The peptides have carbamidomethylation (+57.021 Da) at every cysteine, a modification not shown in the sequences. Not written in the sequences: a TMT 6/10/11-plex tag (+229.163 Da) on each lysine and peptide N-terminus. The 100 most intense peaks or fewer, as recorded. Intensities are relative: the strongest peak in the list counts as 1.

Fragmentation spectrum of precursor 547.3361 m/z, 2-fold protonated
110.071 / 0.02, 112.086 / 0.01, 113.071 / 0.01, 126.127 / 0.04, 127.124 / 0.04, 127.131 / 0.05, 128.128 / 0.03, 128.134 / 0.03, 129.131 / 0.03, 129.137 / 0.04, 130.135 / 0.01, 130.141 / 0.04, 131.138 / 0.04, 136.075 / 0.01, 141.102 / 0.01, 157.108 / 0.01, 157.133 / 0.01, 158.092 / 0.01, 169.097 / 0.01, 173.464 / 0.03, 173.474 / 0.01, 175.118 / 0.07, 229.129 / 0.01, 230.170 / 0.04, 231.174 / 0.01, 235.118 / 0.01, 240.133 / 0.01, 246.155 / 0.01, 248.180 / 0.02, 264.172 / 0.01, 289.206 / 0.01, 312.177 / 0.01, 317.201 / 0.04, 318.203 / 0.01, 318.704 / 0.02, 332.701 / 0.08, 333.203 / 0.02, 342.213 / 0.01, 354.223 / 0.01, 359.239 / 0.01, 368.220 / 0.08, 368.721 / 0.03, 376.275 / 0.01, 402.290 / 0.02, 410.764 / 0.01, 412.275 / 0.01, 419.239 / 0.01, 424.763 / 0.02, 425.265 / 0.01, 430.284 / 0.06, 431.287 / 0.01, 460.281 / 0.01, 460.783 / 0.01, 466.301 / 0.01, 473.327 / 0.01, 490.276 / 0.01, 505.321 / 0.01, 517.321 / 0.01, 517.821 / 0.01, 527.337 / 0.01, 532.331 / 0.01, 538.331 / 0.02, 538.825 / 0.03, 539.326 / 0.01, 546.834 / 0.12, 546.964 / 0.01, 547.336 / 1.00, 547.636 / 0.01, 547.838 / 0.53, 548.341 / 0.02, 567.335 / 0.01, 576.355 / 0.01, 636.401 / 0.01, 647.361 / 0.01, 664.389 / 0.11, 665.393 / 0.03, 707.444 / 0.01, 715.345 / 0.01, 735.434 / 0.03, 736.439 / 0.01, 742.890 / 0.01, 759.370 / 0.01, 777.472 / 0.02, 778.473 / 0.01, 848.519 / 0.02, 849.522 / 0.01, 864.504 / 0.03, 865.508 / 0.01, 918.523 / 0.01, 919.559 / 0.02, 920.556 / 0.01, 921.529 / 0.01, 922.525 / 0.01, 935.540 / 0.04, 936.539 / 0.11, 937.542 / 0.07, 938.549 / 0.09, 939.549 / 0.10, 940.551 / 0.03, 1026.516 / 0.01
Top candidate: SLPHAIAR (99%)
Formula: C46[13C]4H85N14[15N]O12 | Calculated mass: 1092.6607 Da | Precursor mass error: -2.8 ppm | Intensity explained: 73% | From protein: Actin (CTHT_0062070, G0SE15) | Organism: Chaetomium thermophilum | Precursor neutral mass: 1092.658 Da | Peptide ends: one end was not made by the enzyme | Order not fixed by the main ion series: none
Fragment ions:
mz,ion
547.336,p++
547.838,p++ 13C
332.701,b4++
368.220,b5++
175.118,y1
430.284,b2
127.131,tag reporter
230.170,whole tag
129.137,tag reporter
126.127,tag reporter
317.201,b1
130.141,tag reporter
131.138,tag reporter
127.124,tag reporter
128.128,tag reporter
128.134,tag reporter
538.825,p-NH3++
129.131,tag reporter
735.434,b5
368.721,b5++ 13C
777.472,y7
919.559,b7
848.519,b6
402.290,a2
110.071,imm H
333.203,b4++ 13C
548.341,p++ 13C2
538.331,p-H2O++
424.763,b6++
539.326,p-NH3++ 13C
460.281,b7++
920.556,b7 13C
235.118,int PH
736.439,b5 13C
647.361,y6-NH3
527.337,b3
289.206,a1
246.155,y2
431.287,b2 13C
778.473,y7 13C
229.129,y2-NH3
567.335,y5
158.092,y1-NH3
707.444,a5
849.522,b6 13C
412.275,b2-H2O
419.239,int LPHA
490.276,int PHAIA
342.213,y3-NH3
359.239,y3
425.265,b6++ 13C
112.086,imm R-NH3
130.135,tag reporter
231.174,whole tag 13C
318.203,b1 13C
460.783,b7++ 13C
157.108,y1-H2O

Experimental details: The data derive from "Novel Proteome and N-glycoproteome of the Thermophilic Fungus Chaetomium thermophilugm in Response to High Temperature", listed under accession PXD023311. Organism(s): Thermochaetoides thermophila. Proteolysis: trypsin. Recorded with HCD fragmentation (instrument: Q Exactive Plus).